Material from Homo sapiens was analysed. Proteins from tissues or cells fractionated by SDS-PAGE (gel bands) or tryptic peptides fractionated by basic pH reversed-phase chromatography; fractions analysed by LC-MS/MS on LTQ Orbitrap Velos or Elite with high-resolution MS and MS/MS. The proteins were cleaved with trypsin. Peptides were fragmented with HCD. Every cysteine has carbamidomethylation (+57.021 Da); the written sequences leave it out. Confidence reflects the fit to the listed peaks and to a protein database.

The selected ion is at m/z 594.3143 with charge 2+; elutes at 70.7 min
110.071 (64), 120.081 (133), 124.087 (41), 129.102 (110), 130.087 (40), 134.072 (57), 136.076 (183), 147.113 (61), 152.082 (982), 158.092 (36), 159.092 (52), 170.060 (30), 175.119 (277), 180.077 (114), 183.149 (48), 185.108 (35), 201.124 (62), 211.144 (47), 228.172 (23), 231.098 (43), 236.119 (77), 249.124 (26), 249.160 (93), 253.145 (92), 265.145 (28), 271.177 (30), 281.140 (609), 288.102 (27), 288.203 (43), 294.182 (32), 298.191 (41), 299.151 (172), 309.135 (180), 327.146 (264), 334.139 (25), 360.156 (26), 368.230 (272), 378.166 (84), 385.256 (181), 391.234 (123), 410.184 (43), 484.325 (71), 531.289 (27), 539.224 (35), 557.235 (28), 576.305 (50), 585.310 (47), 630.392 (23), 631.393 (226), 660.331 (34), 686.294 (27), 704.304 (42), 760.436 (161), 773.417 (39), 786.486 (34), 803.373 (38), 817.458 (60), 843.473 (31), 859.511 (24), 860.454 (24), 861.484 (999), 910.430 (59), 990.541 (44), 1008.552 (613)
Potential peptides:
* (ac)-HFTEFVPLR (confidence 99%)
Chemical formula: C57H82N14O14
Calculated mass: 1186.6135 Da
Error: +0.5 ppm
Bonds covered: 8 of 8
From protein: V-type proton ATPase catalytic subunit A (ATP6V1A, P38606)
Position in protein: 468-476
Protein's organism: Homo sapiens
Marked peaks: 110.07 imm. H; 120.08 imm. F; 152.08 a1+; 158.09 y1-NH3+; 175.12 y1+; 180.08 b1+; 183.15 int PL-CO; 211.14 int PL; 231.10 int TE; 249.12 int FT; 271.18 y2-NH3+; 288.20 y2+; 299.15 a2+; 309.14 b2-H2O+; 327.15 b2+; 360.16 int FTE-H2O; 368.23 y3-NH3+; 378.17 int FTE; 385.26 y3+; 410.18 b3-H2O+; 484.33 y4+; 539.22 b4-H2O+; 557.24 b4+; 585.31 parent-H2O++; 631.39 y5+; 686.29 b5-H2O+; 704.30 b5+; 760.44 y6+; 803.37 b6+; 843.47 y7-H2O+; 861.48 y7+; 990.54 y8-H2O+; 1008.55 y8+